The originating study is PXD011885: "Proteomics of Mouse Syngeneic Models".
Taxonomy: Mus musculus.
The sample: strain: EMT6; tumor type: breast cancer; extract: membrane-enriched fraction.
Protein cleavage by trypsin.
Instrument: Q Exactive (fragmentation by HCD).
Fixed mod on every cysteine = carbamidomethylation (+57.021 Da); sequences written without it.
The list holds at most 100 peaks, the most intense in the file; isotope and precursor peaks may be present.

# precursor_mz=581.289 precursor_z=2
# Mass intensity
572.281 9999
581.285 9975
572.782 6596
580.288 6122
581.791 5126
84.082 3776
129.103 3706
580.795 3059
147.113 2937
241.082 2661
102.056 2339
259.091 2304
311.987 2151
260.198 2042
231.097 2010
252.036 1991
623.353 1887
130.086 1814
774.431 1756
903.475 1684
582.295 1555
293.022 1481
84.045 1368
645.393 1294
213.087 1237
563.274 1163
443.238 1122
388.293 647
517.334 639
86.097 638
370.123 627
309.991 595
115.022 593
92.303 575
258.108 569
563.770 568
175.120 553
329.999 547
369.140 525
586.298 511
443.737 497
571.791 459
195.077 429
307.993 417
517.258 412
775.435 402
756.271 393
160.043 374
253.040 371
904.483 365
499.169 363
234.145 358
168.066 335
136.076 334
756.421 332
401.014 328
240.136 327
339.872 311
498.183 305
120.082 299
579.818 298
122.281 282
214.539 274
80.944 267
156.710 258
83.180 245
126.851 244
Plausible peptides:
1. EEEEQEKLK	0.99
Modifications: none; Chemical formula: C48H80N12O21; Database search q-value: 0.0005; Protein match: Caldesmon 1 (Cald1, E9QA15); Residues the ladder does not order: none
Explained peaks: y1 = 147.113, y2 = 260.198, y3 = 388.293, y4 = 517.334, y5 = 645.393, y6 = 774.431, y7 = 903.475, b2 = 259.091, y1-H2O = 129.103, y1-NH3 = 130.086, y6-H2O = 756.421, y7-H2O^2+ = 443.238, b2-H2O = 241.082, b3-H2O = 370.123, b4-H2O = 499.169, b6-H2O = 756.271, a1 = 102.056, a2 = 231.097, parent-H2O^2+ = 572.281, parent^2+ = 581.285, internal EQ = 258.108, immonium E-H2O = 84.045, immonium K-NH3 = 84.082, immonium L/I = 86.097, y7-H2O^2+ isotope = 443.737, parent-H2O^2+ isotope = 572.782, parent^2+ isotope = 581.791, parent^2+ 2nd isotope = 582.295, y6 isotope = 775.435, y7 isotope = 904.483